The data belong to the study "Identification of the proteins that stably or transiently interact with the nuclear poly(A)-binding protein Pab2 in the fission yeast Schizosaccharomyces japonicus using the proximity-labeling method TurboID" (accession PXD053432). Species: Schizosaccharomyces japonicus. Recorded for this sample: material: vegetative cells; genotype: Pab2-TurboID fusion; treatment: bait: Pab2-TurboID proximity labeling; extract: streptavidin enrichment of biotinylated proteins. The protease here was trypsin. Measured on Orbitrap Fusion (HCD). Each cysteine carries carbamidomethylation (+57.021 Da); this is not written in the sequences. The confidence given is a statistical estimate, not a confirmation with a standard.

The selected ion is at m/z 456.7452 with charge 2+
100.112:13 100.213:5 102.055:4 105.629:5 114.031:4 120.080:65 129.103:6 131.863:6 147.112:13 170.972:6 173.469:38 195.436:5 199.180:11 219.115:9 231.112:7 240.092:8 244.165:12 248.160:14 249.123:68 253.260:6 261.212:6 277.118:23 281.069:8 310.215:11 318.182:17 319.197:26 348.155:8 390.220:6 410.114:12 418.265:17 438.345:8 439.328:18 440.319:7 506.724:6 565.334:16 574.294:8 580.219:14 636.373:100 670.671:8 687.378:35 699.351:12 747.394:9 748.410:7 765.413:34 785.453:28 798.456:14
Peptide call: FEAFVATK
Certainty: near certain, 99%
Modifications: none
Chemical formula: C44H65N9O12
Precursor error: +0.6 ppm
Matched intensity: 55%
Backbone bonds with an ion: 7 of 7
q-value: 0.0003
Protein's organism: Schizosaccharomyces japonicus
Observed mass: 911.476 Da
Residues the ladder does not order: none
Labelled peaks: 636.373 -> y6; 249.123 -> a2; 120.080 -> Imm-F; 765.413 -> y7; 319.197 -> y3; 277.118 -> b2; 418.265 -> y4; 318.182 -> int. AFV; 565.334 -> y5; 248.160 -> y2; 147.112 -> y1; 219.115 -> int. AF; 348.155 -> b3; 129.103 -> y1-H2O; 102.055 -> Imm-E